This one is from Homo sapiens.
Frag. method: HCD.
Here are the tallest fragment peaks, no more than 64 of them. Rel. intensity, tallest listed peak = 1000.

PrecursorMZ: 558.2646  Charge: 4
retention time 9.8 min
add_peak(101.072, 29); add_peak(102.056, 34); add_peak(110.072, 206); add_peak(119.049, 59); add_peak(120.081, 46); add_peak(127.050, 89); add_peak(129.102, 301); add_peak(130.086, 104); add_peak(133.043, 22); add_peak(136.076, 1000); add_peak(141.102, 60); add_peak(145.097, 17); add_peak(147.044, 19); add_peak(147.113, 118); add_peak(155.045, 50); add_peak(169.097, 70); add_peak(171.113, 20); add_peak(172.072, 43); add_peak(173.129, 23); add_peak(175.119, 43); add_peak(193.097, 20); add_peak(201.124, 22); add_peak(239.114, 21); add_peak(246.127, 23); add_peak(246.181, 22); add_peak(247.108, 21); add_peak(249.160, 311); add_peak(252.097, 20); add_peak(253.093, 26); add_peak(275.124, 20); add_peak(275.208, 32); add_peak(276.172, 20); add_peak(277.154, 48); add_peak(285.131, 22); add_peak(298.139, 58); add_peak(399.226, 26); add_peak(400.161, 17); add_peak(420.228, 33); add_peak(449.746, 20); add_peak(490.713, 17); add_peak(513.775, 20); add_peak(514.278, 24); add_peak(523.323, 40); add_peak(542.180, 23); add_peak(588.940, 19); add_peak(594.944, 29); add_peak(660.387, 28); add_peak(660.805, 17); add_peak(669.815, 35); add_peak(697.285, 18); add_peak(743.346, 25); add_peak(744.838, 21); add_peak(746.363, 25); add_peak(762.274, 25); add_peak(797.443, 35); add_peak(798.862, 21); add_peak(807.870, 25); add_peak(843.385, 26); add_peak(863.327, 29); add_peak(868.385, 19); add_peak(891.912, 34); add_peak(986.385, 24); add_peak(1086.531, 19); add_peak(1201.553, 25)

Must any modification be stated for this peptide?
No, none to report.

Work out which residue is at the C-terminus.
Lysine, symbol K.

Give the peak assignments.
| m/z | ion |
|---|---|
| 147.113 | y1 +K |
| 275.208 | y2 +K |
| 523.323 | y4 +TF |
| 660.387 | y5 +H |
| 797.443 | y6 +H |
| 399.226 | y6 2+ |
| 1086.531 | y9 +SSD |
| 1201.553 | y10 +D |
| 669.815 | y11 2+ +H |
| 743.346 | y12 2+ +F |
| 807.870 | y13 2+ +E |
| 843.385 | y14 2+ +A |
| 891.912 | y15 2+ +P |
| 594.944 | y15 3+ |
| 277.154 | b2 +YL |
| 129.102 | y1-H2O |
| 130.086 | y1-NH3 |
| 660.805 | y11-H2O 2+ |
| 798.862 | y13-H2O 2+ |
| 249.160 | a2 |
| 141.102 | int(PA-CO) |
| 169.097 | int(PA) |
| 171.113 | int(LG) |
| 172.072 | int(GN) |
| 239.114 | int(HT) |
| 253.093 | int(HD) |
| 275.124 | int(HH) |
| 276.172 | int(FK) |
| 298.139 | int(PAE) |
| 400.161 | int(FHD) |
| 514.278 | int(HTFK) |
| 102.056 | Imm-E |
| 110.072 | Imm-H |
| 120.081 | Imm-F |
| 136.076 | Imm-Y |

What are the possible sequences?
YLGNPAEFHDSSDHHTFKK
Match confidence: 0.99

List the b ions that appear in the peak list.
b2.

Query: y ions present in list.
y1, y2, y4, y5, y6, y9, y10, y11, y12, y13, y14 and y15.